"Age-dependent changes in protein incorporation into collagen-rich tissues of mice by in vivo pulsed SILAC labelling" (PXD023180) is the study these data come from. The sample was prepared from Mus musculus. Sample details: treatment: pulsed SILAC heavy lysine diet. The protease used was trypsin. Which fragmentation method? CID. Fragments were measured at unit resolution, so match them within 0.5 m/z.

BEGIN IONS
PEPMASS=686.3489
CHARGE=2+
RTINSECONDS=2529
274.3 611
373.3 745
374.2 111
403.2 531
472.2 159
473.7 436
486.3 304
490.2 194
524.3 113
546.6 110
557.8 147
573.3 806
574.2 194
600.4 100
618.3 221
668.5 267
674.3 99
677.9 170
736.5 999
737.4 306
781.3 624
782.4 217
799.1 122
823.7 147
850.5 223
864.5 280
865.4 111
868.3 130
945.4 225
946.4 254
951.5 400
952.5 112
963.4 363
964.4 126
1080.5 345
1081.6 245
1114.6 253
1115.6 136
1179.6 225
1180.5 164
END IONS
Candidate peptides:
#1 EQYSQYSLVVR (prob. 99%)
Mods: none
Calculated monoisotopic mass: 1370.6830 Da
Error: +0.2 ppm
Matched intensity: 74%
Precursor neutral mass: 1370.683 Da
Order not shown by the fragments: E1-Q2, V10-R11
Ion assignments:
274.3	y2
373.3	y3
486.3	y4
573.3	y5
736.5	y6
864.5	y7
951.5	y8
1114.6	y9
557.8	y9++
403.2	b3-H2O
490.2	b4-H2O
618.3	b5-H2O
781.3	b6-H2O
868.3	b7-H2O
1080.5	b9-H2O
1179.6	b10-H2O
374.2	y3 isotope
574.2	y5 isotope
737.4	y6 isotope
782.4	b6-H2O isotope
865.4	y7 isotope
952.5	y8 isotope
1081.6	b9-H2O isotope
1115.6	y9 isotope
1180.5	b10-H2O isotope